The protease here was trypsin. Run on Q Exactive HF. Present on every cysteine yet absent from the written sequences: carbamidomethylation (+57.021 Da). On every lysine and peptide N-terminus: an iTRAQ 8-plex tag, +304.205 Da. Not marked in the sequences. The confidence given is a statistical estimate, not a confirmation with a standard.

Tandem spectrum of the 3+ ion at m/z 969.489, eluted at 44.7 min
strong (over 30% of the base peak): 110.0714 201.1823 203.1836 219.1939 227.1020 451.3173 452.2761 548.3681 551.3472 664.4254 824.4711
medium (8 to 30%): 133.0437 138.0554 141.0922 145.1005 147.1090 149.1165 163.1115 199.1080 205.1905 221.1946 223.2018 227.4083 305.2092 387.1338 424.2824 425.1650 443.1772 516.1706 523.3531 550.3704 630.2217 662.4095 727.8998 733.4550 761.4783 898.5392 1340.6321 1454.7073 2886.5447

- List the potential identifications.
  {"FVLCPECENPETDLHVNPK": "99%"}

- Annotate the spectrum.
  b(1): 452.28
Imm-H: 110.07
y(2): 548.37
b(2): 551.35
b(3): 664.43
int. PE: 227.10
b(4): 824.47
y(1): 451.32
Imm-C(cam): 133.04
y(3): 662.41
tag ion: 305.21
int. PETD: 443.18
int. CPE: 387.13
a(1): 424.28
int. PE-CO: 199.11
y(4): 761.48
y(5): 898.54
a(2): 523.35
int. PECE: 516.17

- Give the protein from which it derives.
  Eukaryotic translation initiation factor 5 (EIF5, A0A452FHV2), residues 96 to 114; the same sequence is also encoded elsewhere (other genes: 1).

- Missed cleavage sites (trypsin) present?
  Zero missed sites.

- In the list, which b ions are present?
  b1, b2, b3 and b4.

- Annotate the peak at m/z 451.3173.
  It is y(1) at m/z 451.3173: the last residue (K), charge 1+.